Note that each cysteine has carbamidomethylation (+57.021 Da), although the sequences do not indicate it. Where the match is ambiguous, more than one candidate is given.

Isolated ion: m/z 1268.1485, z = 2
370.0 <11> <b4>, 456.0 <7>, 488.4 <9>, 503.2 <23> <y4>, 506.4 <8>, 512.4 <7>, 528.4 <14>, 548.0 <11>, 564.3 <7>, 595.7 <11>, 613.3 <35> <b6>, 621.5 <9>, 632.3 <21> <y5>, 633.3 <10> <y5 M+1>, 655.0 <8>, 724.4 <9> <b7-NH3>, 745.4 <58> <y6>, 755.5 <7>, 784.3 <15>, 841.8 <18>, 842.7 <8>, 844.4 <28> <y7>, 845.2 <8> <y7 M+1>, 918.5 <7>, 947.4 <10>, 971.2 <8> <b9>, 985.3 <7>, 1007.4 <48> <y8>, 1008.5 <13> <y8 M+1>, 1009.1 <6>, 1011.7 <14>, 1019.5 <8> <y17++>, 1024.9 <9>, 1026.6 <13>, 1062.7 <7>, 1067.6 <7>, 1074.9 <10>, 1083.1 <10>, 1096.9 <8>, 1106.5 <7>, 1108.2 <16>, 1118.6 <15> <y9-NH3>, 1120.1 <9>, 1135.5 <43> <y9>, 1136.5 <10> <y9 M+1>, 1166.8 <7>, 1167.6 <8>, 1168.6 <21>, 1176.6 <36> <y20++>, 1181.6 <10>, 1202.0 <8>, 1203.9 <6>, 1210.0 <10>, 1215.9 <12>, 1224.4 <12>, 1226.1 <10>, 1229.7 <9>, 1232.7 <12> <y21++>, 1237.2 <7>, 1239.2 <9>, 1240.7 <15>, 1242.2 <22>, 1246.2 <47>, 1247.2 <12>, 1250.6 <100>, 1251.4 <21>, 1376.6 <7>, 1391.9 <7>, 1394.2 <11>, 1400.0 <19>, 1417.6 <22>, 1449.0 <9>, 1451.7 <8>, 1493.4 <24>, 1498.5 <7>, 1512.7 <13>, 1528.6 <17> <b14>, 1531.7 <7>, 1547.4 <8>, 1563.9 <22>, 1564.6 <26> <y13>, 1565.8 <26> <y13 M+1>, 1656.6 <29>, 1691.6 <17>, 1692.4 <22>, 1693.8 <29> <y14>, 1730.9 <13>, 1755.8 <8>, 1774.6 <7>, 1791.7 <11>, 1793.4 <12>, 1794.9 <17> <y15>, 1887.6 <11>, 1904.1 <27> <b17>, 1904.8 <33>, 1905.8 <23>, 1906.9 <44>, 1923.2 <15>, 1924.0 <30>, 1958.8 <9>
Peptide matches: {"AINAKDQTEATQEKYVLEEAQR": "99%"}
Chemical formula: C107H175N31O40; Monoisotopic mass: 2534.2613 Da; Precursor mass error: +8.4 ppm; Explained intensity: 33%; Protein: Oxysterol-binding protein-related protein 8 (OSBPL8, Q9BZF1); Neutral mass: 2534.282 Da; Residues the ladder does not order: N3-A4, A10-E13, E19-R22

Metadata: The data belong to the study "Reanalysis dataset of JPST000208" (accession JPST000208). Sample source (organism): Homo sapiens. enzyme=trypsin. Instrument: LTQ Orbitrap Velos. Fragment tolerance: 0.5 m/z.